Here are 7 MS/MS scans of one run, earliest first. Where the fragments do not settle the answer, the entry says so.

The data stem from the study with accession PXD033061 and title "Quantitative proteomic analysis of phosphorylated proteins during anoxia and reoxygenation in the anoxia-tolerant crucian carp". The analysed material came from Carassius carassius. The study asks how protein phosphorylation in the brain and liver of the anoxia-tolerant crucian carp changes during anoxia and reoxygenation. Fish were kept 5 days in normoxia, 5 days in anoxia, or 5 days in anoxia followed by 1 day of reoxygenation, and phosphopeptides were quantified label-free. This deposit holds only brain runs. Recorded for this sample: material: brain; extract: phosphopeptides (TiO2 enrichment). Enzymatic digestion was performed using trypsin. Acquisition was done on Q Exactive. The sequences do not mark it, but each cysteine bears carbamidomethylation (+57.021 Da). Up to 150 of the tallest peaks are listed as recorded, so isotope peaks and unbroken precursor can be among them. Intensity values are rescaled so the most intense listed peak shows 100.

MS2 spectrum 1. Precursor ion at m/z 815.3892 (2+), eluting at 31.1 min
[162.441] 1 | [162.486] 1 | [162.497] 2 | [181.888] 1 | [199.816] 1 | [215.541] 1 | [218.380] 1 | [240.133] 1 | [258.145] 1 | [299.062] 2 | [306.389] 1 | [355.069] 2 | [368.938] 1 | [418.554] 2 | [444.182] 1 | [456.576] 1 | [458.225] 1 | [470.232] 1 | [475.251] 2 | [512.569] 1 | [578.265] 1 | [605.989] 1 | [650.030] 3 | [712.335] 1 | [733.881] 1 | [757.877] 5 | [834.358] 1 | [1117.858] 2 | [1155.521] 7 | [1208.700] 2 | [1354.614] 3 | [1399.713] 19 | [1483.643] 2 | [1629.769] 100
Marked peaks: y4 475.251, y13 1399.713, y14^2 757.877, b4 444.182, b9^2 470.232, b11 1155.521, b11^2 578.265, b13 1354.614, b14 1483.643, y2-18 258.145, y4-17 458.225, precursor 1629.769
Possible peptides: {"DDGRPGVEITDQAEK": "90%"}

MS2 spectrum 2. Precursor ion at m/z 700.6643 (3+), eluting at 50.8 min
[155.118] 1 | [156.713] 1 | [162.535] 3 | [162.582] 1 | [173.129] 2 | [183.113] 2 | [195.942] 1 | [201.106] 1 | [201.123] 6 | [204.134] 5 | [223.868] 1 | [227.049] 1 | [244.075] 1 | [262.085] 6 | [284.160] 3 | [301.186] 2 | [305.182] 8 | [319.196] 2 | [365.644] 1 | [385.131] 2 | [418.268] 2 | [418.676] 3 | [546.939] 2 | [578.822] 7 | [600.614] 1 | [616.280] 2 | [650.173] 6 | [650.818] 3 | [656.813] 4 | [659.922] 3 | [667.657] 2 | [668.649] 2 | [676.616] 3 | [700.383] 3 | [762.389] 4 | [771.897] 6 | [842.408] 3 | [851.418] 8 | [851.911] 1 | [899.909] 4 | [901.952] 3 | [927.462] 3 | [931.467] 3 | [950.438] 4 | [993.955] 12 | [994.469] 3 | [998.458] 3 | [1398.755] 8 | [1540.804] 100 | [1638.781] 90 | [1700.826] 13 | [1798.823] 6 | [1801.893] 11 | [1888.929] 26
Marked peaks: y2 204.134, y3 305.182, y4 418.268, y15 1638.781, y16 1798.823, y16^2 899.909, y17^2 950.438, y18^2 993.955, b2 201.123, y15-98 1540.804, y16-98 1700.826, y17-98 1801.893, y18-98 1888.929, b2-18 183.113, b3-18 284.160, a2 173.129, TC-18 internal 244.075, TC internal 262.085
Possible peptides: {"ISTCPSSVNNRGS(ph)LEITGK": "45%", "ISTCPSS(ph)VNNRGSLEITGK": "25%", "ISTCPS(ph)SVNNRGSLEITGK": "20%"}

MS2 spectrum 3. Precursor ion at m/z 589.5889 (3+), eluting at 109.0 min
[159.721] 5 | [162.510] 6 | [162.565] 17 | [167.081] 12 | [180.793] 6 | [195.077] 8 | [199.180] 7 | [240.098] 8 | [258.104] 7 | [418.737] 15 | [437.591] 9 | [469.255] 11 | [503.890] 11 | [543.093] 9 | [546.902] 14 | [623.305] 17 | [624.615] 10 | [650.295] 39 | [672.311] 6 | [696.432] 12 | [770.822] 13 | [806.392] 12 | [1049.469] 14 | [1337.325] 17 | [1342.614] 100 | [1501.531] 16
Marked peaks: y3 469.255, y6 806.392, y8 1049.469, y10^2 623.305, y12^3 503.890, b2 258.104, b2-18 240.098
Possible peptides: {"EQPS(ph)PVQDAEHFFR": "90%"}

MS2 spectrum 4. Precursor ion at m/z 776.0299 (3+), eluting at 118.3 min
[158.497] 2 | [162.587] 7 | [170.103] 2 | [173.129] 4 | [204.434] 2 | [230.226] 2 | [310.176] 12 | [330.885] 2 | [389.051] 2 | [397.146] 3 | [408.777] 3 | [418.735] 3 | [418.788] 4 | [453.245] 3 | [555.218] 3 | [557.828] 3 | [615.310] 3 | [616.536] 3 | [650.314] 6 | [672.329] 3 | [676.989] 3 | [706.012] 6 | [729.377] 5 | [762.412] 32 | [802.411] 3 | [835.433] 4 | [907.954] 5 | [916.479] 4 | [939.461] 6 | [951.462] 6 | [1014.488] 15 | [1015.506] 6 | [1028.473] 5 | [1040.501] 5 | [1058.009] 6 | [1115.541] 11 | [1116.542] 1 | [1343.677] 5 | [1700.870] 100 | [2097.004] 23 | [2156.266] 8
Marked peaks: y2 310.176, y7 762.412, y9 1014.488, y10 1115.541, y12 1343.677, y12^2 672.329, y14^2 802.411, y15 1700.870, y16^2 907.954, y17^2 951.462, y20-98^2 1058.009, PNAAV internal 453.245, y10 M+1 1116.542
Possible peptides: {"IS(ph)SGSNPFLDITHDPNAAVYK": "50%", "ISS(ph)GSNPFLDITHDPNAAVYK": "40%", "ISSGS(ph)NPFLDITHDPNAAVYK": "5%"}

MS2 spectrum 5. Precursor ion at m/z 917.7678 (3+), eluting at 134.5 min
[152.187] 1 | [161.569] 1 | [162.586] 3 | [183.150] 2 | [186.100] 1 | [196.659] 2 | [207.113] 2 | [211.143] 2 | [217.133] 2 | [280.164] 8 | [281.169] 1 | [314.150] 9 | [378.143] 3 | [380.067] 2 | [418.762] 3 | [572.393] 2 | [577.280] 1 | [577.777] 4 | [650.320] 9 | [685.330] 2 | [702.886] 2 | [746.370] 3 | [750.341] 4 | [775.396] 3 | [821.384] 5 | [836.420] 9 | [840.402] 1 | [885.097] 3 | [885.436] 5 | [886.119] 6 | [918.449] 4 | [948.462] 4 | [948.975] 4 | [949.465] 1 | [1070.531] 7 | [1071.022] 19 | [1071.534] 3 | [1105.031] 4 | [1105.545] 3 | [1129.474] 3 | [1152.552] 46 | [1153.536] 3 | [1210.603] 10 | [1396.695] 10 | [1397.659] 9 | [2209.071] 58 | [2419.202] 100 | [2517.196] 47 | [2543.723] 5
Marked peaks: y7 750.341, y8 821.384, y11 1152.552, y12^2 650.320, y13 1396.695, y17^2 948.462, y19^2 1070.531, y22 2517.196, y20-98 2209.071, y20-98^2 1105.031, y22-98 2419.202, b3-18 314.150, b14-17^2 840.402, a2 207.113, precursor-98^3 885.097, PL-28 internal 183.150, PL internal 211.143, PLS(ph) internal 378.143, precursor-98^3 M+1 885.436
Possible peptides: {"FSPLS(ph)PFEEIKPFPPHAGTCIGDK": "75%", "FS(ph)PLSPFEEIKPFPPHAGTCIGDK": "15%"}

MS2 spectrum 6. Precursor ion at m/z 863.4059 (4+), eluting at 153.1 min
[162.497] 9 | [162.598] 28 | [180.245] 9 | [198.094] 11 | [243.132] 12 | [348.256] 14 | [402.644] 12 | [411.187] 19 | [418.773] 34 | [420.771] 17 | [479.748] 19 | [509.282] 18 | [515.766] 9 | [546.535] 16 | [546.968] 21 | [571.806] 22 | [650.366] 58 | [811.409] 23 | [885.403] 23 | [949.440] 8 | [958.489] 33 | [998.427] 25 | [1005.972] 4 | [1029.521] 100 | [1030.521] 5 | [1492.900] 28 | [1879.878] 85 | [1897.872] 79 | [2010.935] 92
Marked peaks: y4 509.282, y17^2 998.427, b9 958.489, b10 1029.521, y17-98 1897.872, y17-98^2 949.440, y18-98 2010.935, y18-98^2 1005.972, IE internal 243.132, b10 M+1 1030.521
Possible peptides: {"QTLQSATVEAIEAIETDEDGEAIRGFS(ph)PQHK": "50%", "QTLQSATVEAIEAIET(ph)DEDGEAIRGFSPQHK": "10%"}

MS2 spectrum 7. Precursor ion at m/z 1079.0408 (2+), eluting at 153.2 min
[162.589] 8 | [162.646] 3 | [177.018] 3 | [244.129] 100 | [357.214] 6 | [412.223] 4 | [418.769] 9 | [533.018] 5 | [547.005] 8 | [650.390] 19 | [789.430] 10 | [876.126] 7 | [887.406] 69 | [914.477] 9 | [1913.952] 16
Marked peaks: y2 244.129, y3 357.214, b7 887.406, b17 1913.952, b4-98 412.223, b7-98 789.430
Possible peptides: {"S(ph)RSVTYLPSGQGVLFQIPQ": "55%"}